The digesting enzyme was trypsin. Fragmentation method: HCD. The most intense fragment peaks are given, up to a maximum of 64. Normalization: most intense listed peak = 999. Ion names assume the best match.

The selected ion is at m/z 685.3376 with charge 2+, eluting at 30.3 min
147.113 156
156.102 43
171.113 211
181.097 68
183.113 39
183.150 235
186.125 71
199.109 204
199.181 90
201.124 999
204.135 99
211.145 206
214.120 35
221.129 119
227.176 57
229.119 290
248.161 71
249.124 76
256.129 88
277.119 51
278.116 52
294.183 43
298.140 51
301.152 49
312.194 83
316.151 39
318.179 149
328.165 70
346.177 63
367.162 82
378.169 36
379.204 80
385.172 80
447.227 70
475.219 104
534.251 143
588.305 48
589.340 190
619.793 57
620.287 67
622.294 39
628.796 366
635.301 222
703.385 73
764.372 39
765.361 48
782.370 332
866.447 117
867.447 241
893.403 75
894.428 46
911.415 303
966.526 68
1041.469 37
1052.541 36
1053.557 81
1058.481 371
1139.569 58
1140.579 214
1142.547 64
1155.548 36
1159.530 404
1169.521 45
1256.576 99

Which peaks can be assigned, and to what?
- 147.113: y1
- 171.113: int(PT-28)
- 181.097: int(PT-18)
- 183.150: a2
- 186.125: y2-18
- 199.109: int(PT)
- 204.135: y2
- 211.145: b2
- 221.129: int(TF-28)
- 249.124: int(TF)
- 277.119: int(FE)
- 294.183: b3-18
- 301.152: y3-17
- 312.194: b3
- 318.179: y3
- 328.165: int(PTF-18)
- 346.177: int(PTF)
- 378.169: int(TFE)
- 475.219: int(PTFE)
- 534.251: y5
- 588.305: b5
- 619.793: y11-18(2+)
- 620.287: y11-17(2+)
- 628.796: y11(2+)
- 635.301: y6
- 782.370: y7
- 893.403: y8-18
- 911.415: y8
- 1058.481: y9
- 1159.530: y10
- 1256.576: y11

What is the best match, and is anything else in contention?
LPTFEFTSENGK
Assignment confidence: 99%
Other possibilities: none
Likely co-fragmented peptide: DISSVYNPIMTK [z=2] - b2 229.119, y2 248.161, b3 316.151, y3 379.204, y5 589.340, y6 703.385, y7 866.447, y9 1052.541